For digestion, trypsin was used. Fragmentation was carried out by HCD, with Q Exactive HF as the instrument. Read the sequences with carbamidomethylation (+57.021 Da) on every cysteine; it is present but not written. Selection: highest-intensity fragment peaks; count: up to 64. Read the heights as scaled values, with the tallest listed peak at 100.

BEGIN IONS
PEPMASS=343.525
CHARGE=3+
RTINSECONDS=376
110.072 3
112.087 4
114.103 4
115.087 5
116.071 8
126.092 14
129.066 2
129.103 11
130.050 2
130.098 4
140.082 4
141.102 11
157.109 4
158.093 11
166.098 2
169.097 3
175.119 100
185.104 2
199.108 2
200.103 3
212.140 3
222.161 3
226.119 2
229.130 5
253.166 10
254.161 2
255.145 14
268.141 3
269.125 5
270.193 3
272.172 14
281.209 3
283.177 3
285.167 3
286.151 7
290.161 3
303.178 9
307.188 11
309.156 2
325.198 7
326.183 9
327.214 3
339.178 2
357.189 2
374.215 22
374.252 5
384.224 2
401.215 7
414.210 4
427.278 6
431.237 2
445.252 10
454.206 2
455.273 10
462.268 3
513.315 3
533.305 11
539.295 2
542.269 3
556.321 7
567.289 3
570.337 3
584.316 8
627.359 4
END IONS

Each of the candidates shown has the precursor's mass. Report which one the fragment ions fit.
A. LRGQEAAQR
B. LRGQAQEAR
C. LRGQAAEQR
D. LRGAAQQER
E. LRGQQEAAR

A; LRGQEAAQR.

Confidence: confident, 99%
Peak identities: 112.087 imm. R-NH3; 157.109 y_1-H2O; 158.093 y_1-NH3; 175.119 y_1; 200.103 int(AQ); 253.166 b_2-NH3; 270.193 b_2; 285.167 y_2-H2O; 286.151 y_2-NH3; 303.178 y_2; 327.214 b_3; 357.189 y_3-NH3; 374.215 y_3; 427.278 a_4; 445.252 y_4; 455.273 b_4; 556.321 a_5; 567.289 b_5-NH3; 584.316 b_5